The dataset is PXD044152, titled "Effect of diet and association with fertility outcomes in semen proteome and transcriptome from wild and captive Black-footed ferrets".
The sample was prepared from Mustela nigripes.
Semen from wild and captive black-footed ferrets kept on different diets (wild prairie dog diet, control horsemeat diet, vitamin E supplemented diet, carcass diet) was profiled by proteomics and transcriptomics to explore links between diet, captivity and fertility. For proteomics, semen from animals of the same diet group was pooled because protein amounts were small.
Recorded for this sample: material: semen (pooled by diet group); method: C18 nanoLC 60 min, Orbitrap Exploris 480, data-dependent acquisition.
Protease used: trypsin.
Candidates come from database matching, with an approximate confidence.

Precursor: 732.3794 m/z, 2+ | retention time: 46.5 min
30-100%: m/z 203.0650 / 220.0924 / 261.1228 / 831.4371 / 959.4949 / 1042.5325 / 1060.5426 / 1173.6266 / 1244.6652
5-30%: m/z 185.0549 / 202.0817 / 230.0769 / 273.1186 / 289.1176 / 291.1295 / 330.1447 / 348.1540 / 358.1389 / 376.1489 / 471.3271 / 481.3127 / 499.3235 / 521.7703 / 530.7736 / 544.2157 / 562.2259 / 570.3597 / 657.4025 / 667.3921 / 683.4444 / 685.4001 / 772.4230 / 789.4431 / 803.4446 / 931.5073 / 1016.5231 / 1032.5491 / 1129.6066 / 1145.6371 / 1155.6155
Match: GLKWVTSISNTGSN 60%
Neutral mass: 1462.744 Da
Fragment ions:
* 220.0924 = y2
* 203.0650 = y2-NH3
* 1244.6652 = b12
* 273.1186 = NTG internal
* 667.3921 = b6-H2O
* 202.0817 = y2-H2O
* 685.4001 = b6
* 772.4230 = b7